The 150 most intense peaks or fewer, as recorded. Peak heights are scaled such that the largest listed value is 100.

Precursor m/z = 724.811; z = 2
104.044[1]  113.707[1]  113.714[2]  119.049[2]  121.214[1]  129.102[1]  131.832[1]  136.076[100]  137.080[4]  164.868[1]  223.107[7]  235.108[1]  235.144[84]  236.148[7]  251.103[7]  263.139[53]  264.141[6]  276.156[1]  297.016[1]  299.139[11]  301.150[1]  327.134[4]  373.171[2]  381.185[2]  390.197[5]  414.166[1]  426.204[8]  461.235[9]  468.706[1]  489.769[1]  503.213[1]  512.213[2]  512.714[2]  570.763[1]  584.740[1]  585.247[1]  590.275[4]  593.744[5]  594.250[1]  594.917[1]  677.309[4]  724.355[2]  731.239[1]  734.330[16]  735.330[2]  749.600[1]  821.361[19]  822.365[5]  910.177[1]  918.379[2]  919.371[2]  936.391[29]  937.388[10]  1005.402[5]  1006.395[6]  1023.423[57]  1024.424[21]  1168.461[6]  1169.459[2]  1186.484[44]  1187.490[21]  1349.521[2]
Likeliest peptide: VYYSN[+0.9840]SGSEANEK
Probability: 99%
Other contenders: none in contention
Modifications: deamidation on N5; Formula: C61H89N15O26; Calculated monoisotopic mass: 1447.6103 Da
Assignments:
| m/z | ion |
|---|---|
| 276.156 | y2 |
| 390.197 | y3 |
| 461.235 | y4 |
| 590.275 | y5 |
| 677.309 | y6 |
| 734.330 | y7 |
| 821.361 | y8 |
| 936.391 | y9 |
| 1023.423 | y10 |
| 512.213 | y10++ |
| 1186.484 | y11 |
| 593.744 | y11++ |
| 263.139 | b2 |
| 426.204 | b3 |
| 129.102 | y1-H2O |
| 373.171 | y3-NH3 |
| 918.379 | y9-H2O |
| 919.371 | y9-NH3 |
| 1005.402 | y10-H2O |
| 1006.395 | y10-NH3 |
| 503.213 | y10-H2O++ |
| 1168.461 | y11-H2O |
| 584.740 | y11-H2O++ |
| 235.144 | a2 |
| 223.107 | int YS-CO |
| 251.103 | int YS |
| 299.139 | int YY-CO |
| 327.134 | int YY |
| 414.166 | int YYS |
| 136.076 | imm Y |
| 137.080 | imm Y isotope |
| 236.148 | a2 isotope |
| 264.141 | b2 isotope |
| 512.714 | y10++ isotope |
| 585.247 | y11-H2O++ isotope |
| 594.250 | y11++ isotope |
| 735.330 | y7 isotope |
| 822.365 | y8 isotope |
| 937.388 | y9 isotope |
| 1024.424 | y10 isotope |
| 1169.459 | y11-H2O isotope |
| 1187.490 | y11 isotope |

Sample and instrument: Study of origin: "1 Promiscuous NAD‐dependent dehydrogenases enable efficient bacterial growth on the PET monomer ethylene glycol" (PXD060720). Species sampled: Paracoccus denitrificans SD1. The sample: material: cells. Protein digestion was performed with trypsin. MS2 spectra: HCD, acquired on Orbitrap Exploris 480.